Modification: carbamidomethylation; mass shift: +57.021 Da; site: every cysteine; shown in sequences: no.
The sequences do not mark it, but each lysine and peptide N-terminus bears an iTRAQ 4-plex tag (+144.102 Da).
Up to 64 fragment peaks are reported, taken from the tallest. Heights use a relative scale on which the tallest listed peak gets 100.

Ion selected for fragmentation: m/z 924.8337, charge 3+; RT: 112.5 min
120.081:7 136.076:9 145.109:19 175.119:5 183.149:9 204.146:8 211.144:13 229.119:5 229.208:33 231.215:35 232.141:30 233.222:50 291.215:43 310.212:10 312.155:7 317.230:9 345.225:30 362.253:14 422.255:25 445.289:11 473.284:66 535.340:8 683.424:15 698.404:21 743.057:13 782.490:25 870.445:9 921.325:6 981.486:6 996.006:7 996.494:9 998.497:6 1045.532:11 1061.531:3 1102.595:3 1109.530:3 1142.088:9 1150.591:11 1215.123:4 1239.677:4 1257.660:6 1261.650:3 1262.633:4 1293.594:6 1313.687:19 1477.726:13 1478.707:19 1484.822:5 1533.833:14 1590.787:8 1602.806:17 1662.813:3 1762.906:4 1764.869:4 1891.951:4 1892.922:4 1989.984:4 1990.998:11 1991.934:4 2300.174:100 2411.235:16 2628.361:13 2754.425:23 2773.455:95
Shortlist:
* SIQPLVVETAISEIQQGDYLMK with a sodium ion in place of a proton (+21.982 Da) (unlocalised)	0.90
Observed mass: 2771.479 Da
Assigned peaks: 291.215 y1, 422.255 y2, 535.340 y3, 698.404 y4, 870.445 y6, 998.497 y7, 1239.677 y9, 1477.726 y11, 1590.787 y12, 1762.906 y14, 1891.951 y15, 1990.998 y16, 996.006 y16^2, 1045.532 y17^2, 2300.174 y19, 1150.591 y19^2, 232.141 b1, 345.225 b2, 473.284 b3, 683.424 b5, 782.490 b6, 1533.833 b13, 981.486 y7-NH3, 1109.530 y8-NH3, 1142.088 y19-NH3^2, 2411.235 y20-NH3, 204.146 a1, 317.230 a2, 445.289 a3, 183.149 internal-PL-CO, 211.144 internal-PL, 229.119 internal-VE, 310.212 internal-PLV, 136.076 Imm-Y, 145.109 whole tag

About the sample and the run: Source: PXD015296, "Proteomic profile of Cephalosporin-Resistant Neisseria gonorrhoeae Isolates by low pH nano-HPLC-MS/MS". The sample under study is from Neisseria gonorrhoeae. Conditions of this sample: material: cells; medium: GC agar; time: 20 h growth; extract: whole-cell lysate, tryptic peptides; itraq channels: reference strain ATCC 49226 (114) and three cephalosporin-resistant clinical isolates (115, 116, 117). Protease used: trypsin. What were the spectra measured on? Q Exactive.